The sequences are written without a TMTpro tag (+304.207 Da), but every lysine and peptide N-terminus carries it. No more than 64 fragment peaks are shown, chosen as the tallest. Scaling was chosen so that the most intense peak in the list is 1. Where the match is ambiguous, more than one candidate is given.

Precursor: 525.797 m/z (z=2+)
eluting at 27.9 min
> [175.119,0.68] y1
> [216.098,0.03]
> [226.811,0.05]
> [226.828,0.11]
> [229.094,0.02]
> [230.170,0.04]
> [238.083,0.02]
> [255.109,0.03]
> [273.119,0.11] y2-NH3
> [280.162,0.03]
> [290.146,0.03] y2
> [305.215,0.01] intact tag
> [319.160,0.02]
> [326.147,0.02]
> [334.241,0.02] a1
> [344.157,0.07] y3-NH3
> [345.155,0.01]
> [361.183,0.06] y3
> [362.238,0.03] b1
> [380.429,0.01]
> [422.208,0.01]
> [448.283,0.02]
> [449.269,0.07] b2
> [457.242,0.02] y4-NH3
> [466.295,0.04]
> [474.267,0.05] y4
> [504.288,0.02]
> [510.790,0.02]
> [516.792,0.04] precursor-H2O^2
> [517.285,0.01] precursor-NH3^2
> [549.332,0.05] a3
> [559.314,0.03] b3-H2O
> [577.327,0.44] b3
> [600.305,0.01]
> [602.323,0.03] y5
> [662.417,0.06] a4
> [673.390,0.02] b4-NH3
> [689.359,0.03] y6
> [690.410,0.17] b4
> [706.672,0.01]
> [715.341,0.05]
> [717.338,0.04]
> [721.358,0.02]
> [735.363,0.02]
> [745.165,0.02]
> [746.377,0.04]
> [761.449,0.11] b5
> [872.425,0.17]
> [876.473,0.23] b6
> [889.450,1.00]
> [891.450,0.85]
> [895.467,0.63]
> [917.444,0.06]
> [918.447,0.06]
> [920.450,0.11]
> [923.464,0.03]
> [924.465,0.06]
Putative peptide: GSQIADR (99%)
Modified residues: only the fixed ones | Elemental formula: C37[13C]7H76N12[15N]2O15 | Calculated monoisotopic mass: 1049.5790 Da | Explained intensity: 39% | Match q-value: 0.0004 | Neutral mass: 1049.579 Da

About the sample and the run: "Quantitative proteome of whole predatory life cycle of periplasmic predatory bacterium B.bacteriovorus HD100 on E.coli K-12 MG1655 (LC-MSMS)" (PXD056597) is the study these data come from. Material from Bdellovibrio bacteriovorus HD100 was analysed. Sample conditions: strain: HD100 and K-12 MG1655; material: cell pellet; genotype: wild type; medium: Ca/HEPES buffer. Digestion: trypsin. Source instrument: Orbitrap Fusion Lumos.